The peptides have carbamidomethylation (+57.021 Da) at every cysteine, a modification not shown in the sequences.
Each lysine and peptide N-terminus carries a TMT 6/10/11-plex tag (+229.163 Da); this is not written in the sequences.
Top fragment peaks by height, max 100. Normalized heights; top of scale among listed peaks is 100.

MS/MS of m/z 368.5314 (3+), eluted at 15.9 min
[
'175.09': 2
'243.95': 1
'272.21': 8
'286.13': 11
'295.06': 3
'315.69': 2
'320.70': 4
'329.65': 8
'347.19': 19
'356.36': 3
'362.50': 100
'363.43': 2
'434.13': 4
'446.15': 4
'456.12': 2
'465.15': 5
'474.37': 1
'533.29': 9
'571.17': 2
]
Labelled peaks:
y1: 175.09
y3: 347.19
y4: 446.15
y5: 533.29
b2: 434.13
b3²⁺: 286.13
b4²⁺: 329.65
b7²⁺: 465.15
y2-H2O: 272.21
b4-H2O²⁺: 320.70
precursor-H2O³⁺: 362.50
Sequences that fit: {"FGHSVGDR": "99%"}
Theoretical neutral mass: 1102.5722 Da; Intensity explained: 92%; Bond coverage: 5 of 7; Source protein: Inter-alpha-trypsin inhibitor heavy chain H4 (ITIH4, Q3T052); Protein's organism: Bos taurus; Observed mass: 1102.572 Da

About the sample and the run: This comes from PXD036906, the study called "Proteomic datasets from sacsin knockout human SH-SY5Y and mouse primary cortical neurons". The sample analysed here came from Mus musculus. Enzyme: trypsin. These are CID spectra. The fragment scans are low resolution (about ±0.5 m/z).